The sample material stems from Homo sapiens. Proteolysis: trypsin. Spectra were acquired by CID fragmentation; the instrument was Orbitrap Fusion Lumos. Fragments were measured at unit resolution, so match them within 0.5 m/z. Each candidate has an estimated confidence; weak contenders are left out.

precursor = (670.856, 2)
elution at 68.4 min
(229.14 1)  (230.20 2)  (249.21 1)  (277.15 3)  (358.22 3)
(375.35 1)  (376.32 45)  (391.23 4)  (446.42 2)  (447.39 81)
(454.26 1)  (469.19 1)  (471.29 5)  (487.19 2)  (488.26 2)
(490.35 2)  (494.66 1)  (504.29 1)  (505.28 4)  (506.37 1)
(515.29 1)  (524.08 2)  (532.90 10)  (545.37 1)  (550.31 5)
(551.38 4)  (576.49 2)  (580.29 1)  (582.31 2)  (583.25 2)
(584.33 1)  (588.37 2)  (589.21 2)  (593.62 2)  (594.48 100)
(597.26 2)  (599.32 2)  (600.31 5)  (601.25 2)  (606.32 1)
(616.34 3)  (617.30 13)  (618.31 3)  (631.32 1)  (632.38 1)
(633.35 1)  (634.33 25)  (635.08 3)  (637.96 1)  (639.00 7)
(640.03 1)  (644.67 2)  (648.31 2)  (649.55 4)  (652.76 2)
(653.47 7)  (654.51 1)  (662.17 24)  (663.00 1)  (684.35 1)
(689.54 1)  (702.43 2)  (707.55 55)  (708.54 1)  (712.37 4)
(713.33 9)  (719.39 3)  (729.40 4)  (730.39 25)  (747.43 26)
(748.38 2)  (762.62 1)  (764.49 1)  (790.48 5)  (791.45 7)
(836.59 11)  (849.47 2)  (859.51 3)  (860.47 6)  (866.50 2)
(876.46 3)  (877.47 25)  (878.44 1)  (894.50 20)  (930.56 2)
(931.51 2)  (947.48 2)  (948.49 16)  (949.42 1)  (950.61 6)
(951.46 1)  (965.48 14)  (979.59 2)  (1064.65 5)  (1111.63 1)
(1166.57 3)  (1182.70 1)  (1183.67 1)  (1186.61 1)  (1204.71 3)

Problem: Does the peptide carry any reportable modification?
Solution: Yes. What should be reported: a TMT 6/10/11-plex tag on K9.

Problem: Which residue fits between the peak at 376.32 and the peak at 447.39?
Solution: The residue mass of alanine (A) is 71.04, which matches the gap of 71.07.

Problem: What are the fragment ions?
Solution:
b2	277.15
y1	376.32
b3	391.23
y2	447.39
b4	505.28
b4 isotope	506.37
y7(2+)	532.90
y3	594.48
b5-H2O	616.34
b5-NH3	617.30
b5-NH3 isotope	618.31
b5	634.33
precursor-H2O(2+)	662.17
y4	707.55
y4 isotope	708.54
a6	719.39
b6-H2O	729.40
b6-NH3	730.39
b6	747.43
b6 isotope	748.38
y5	836.59
a7	866.50
b7-H2O	876.46
b7-NH3	877.47
b7-NH3 isotope	878.44
b7	894.50
b8-H2O	947.48
b8-NH3	948.49
b8-NH3 isotope	949.42
y6	950.61
y6 isotope	951.46
b8	965.48
y7	1064.65

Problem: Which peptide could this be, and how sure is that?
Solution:
* FENNELFAK(+229.16) [confident]

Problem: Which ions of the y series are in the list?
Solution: y1, y2, y3, y4, y5, y6 and y7.

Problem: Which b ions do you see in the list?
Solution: b2, b3, b4, b5, b6, b7 and b8.

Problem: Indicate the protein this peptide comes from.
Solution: Protein diaphanous homolog 1 (DIAPH1, O60610), residues 806 to 814.

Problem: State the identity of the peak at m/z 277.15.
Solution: m/z 277.15: b2, the first 2 residues (FE), charge 1+.